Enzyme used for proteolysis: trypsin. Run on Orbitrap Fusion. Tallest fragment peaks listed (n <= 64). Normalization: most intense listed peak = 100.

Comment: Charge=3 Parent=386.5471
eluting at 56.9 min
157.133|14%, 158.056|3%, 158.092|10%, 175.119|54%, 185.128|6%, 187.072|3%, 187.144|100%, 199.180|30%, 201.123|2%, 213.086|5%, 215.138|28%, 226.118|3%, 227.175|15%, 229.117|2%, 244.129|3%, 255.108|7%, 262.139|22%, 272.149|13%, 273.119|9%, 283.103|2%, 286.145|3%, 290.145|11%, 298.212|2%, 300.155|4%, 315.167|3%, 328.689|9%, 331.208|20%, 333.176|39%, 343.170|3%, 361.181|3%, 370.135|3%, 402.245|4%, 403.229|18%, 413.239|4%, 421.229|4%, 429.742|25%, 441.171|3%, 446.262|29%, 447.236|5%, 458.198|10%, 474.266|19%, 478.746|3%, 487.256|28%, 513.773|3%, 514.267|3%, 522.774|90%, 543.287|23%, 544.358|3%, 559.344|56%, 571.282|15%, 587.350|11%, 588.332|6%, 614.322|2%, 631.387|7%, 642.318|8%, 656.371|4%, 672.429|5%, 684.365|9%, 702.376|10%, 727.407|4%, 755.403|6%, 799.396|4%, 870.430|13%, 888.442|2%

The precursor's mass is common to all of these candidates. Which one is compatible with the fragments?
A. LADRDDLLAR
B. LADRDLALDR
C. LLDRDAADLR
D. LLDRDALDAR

B

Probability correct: 99%
Fragment matches: 522.774 [y9++]; 175.119 [y1]; 487.256 [y8++]; 429.742 [y7++]; 543.287 [a5]; 474.266 [y4]; 403.229 [y3]; 571.282 [b5]; 157.133 [a2]; 290.145 [y2]; 587.350 [y5]; 702.376 [y6]; 458.198 [int. ADRD]; 158.092 [y1-NH3]; 684.365 [b6]; 273.119 [y2-NH3]; 185.128 [b2]; 755.403 [b7]; 656.371 [a6]; 413.239 [int. DLAL]; 300.155 [b3]; 727.407 [a7]; 421.229 [y7-NH3++]; 187.072 [int. AD]; 343.170 [int. ADR]; 286.145 [b5++]; 513.773 [y9-H2O++]; 478.746 [y8-NH3++]; 201.123 [int. DL-CO]; 298.212 [int. LAL]; 229.117 [int. DL]
Looks chimeric with: TLIIADK, charge 2, m/z 387.24; its peaks: 215.138 [b2]; 262.139 [y2]; 333.176 [y3]; 446.262 [y4]; 559.344 [y5]; 672.429 [y6]